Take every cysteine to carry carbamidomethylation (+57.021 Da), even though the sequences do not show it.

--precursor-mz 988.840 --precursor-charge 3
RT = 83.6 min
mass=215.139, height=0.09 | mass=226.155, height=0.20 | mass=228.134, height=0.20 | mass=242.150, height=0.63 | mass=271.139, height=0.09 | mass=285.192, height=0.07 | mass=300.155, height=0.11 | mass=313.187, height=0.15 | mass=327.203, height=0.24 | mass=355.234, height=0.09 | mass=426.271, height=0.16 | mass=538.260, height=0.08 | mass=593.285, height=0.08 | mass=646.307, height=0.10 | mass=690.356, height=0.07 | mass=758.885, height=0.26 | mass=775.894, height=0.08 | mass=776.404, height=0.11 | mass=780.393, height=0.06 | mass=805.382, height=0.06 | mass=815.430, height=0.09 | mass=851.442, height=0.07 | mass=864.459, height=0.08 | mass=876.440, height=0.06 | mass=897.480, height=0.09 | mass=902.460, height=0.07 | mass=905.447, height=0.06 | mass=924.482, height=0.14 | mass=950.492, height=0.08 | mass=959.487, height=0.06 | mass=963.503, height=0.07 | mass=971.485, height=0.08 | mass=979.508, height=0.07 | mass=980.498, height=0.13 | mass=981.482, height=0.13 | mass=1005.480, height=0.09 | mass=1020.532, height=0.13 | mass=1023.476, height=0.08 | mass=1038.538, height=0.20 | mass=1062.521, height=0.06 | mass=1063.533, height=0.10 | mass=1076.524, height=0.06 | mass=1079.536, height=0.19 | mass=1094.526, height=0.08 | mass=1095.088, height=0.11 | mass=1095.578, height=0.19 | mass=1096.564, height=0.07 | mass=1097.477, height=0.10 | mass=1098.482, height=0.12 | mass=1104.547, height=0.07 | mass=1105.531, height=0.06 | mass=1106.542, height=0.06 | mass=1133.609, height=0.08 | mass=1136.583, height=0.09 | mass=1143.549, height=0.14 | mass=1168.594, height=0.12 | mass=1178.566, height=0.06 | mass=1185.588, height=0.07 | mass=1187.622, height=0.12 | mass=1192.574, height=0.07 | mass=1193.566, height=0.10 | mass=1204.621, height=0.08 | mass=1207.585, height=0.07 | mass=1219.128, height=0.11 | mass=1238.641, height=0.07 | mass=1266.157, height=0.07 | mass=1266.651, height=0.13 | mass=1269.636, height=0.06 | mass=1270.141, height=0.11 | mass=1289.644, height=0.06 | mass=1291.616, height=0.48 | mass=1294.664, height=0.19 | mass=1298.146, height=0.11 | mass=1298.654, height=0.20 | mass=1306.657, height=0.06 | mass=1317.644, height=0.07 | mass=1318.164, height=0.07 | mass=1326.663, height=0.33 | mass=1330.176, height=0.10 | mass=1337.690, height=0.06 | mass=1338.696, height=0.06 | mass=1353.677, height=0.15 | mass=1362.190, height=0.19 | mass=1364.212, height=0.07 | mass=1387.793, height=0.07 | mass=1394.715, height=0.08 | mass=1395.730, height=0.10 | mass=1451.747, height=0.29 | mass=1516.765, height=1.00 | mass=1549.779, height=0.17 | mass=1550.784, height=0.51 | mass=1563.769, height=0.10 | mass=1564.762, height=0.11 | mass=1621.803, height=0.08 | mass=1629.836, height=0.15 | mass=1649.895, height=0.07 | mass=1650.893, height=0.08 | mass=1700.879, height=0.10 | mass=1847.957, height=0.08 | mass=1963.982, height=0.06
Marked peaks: y4 (538.260), y6 +LE (780.393), y8 +GL (950.492), y9 +E (1079.536), y11 +PD (1291.616), y11++ (646.307), y13 +PK (1516.765), y13++ (758.885), y14 +I (1629.836), y14++ (815.430), y15 +A (1700.879), y16 +F (1847.957), y16++ (924.482), y18++ +ID (1038.538), y19++ +I (1095.088), y20++ +M[Oxidation] (1168.594), y21++ +T (1219.128), y22++ +T (1269.636), y23++ +G (1298.146), y24++ +G (1326.663), y25++ +A (1362.190), b3 +AAV (242.150), b4 +A (313.187), y7-NH3 (876.440), y9-NH3 (1062.521), y23-CH4SO++ (1266.157), y23-NH3++ (1289.644), y24-CH4SO++ (1294.664), y24-NH3++ (1318.164), y25-CH4SO++ (1330.176), y25-NH3++ (1353.677), b14-H2O (1317.644), a4 (285.192), internal PK (226.155), internal VAG (228.134), internal EGL (300.155), y23-CH4SO++ iso1 (1266.651), y22++ iso1 (1270.141), y23++ iso1 (1298.654)
Ranking:
1. AAVAGGTTM[Oxidation]IIDFAIPKPDEGLLEAYER [99%]
Modifications: oxidation on M9; Theoretical neutral mass: 2963.4950 Da; Share of listed intensity explained: 52%; Bond coverage: 17 of 27

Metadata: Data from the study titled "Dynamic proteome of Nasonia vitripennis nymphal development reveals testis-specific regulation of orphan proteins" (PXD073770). This one is from Nasonia vitripennis. Protease: trypsin. The experiment used Q Exactive HF as its mass spectrometer.